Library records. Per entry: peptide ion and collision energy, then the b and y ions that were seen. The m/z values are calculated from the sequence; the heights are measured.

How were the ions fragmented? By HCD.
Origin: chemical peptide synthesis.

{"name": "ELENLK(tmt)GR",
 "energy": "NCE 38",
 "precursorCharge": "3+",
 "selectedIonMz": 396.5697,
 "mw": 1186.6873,
 "peak_list": [[175.119,82,"y1"],[232.140,65,"y2"],[295.203,62,"y3^2+"],[351.745,65,"y4^2+"],[408.766,90,"y5^2+"],[473.288,100,"y6^2+"],[529.830,21,"y7^2+"]]}

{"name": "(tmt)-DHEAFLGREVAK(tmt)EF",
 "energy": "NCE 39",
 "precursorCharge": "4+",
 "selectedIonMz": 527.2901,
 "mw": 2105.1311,
 "peak_list": [[166.086,9,"y1"],[241.632,54,"b2^2+"],[306.153,84,"b3^2+"],[341.672,48,"b4^2+"],[345.197,64,"b1"],[385.875,2,"b8^3+"],[415.206,7,"b5^2+"],[482.256,100,"b2"],[582.832,40,"y8^2+"],[604.677,4,"b12^3+"],[611.299,17,"b3"],[639.374,62,"y9^2+"],[642.830,3,"b9^2+"],[647.691,2,"b13^3+"],[652.387,14,"y3"],[682.336,14,"b4"],[692.365,3,"b10^2+"],[712.909,63,"y10^2+"],[723.424,15,"y4"],[748.427,47,"y11^2+"],[812.948,6,"y12^2+"],[822.492,5,"y5"],[829.404,4,"b5"],[951.535,6,"y6"]]}

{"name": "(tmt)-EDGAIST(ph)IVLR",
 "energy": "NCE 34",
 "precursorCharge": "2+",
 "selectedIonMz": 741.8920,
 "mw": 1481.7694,
 "peak_list": [[175.119,100,"y1"],[288.203,30,"y2"],[359.213,34,"b1"],[387.271,30,"y3"],[474.240,98,"b2"],[476.765,62,"y8^2+"],[500.355,57,"y4"],[531.261,11,"b3"],[602.298,45,"b4"],[715.382,55,"b5"],[952.523,7,"y8"]]}

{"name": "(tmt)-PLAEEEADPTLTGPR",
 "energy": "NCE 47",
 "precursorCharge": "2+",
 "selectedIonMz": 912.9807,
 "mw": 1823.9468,
 "peak_list": [[175.119,35,"y1"],[272.172,25,"y2"],[327.223,14,"b1"],[329.193,30,"y3"],[430.241,14,"y4"],[440.307,64,"b2"],[511.344,34,"b3"],[543.325,7,"y5"],[640.387,27,"b4"],[644.373,2,"y6"],[741.425,100,"y7"],[769.429,20,"b5"],[898.472,13,"b6"],[969.509,4,"b7"],[1084.536,14,"b8"]]}